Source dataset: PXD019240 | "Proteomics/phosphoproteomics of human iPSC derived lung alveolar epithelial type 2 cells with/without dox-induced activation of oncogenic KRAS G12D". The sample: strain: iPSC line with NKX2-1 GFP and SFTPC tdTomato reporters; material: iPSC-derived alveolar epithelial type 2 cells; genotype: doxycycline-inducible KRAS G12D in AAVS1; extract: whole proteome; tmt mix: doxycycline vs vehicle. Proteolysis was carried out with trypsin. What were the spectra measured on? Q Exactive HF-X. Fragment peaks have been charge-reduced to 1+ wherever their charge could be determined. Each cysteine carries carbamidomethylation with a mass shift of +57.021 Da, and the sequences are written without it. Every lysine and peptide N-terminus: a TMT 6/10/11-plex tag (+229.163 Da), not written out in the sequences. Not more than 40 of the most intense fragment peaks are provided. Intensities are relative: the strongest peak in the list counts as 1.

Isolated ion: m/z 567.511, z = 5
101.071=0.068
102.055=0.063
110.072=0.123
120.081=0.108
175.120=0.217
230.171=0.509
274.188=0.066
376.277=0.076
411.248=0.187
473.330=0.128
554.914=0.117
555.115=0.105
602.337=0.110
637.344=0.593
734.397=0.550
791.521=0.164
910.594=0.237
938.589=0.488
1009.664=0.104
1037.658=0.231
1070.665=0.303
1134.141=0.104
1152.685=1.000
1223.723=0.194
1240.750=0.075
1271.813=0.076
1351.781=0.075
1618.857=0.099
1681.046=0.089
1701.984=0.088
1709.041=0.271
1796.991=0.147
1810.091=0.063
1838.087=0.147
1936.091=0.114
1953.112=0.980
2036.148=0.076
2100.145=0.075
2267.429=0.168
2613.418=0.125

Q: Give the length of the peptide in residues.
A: 18 residues long.

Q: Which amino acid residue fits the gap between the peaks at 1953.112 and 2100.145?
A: The spacing comes out at 147.033. That corresponds to methionine (M) with oxidation, residue mass 147.035.

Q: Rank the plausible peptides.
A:
* KFGFVDAQKEDM[Oxidation]PPEHVR, probability 0.99

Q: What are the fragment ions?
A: y1+ = 175.12 | y2+ = 274.19 | y3+ = 411.25 | y5+ = 637.34 | y6+ = 734.40 | b3+ = 791.52 | b4+ = 938.59 | b5+ = 1037.66 | b6+ = 1152.69 | b7+ = 1223.72 | b8+ = 1351.78 | b9+ = 1709.04 | b10+ = 1838.09 | b11+ = 1953.11 | b12+ = 2100.15 | b11-NH3+ = 1936.09 | b12-CH4SO+ = 2036.15 | a4+ = 910.59 | a5+ = 1009.66 | a9+ = 1681.05 | a10+ = 1810.09 | KED internal = 602.34 | Q immonium = 101.07 | E immonium = 102.06 | H immonium = 110.07 | F immonium = 120.08 | whole tag = 230.17

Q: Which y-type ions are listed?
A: y1, y2, y3, y5 and y6.

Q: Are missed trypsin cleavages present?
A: 2: after K1 and K9.

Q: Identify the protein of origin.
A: Pre-mRNA-processing-splicing factor 8 (PRPF8, Q6P2Q9), residues 50 to 67.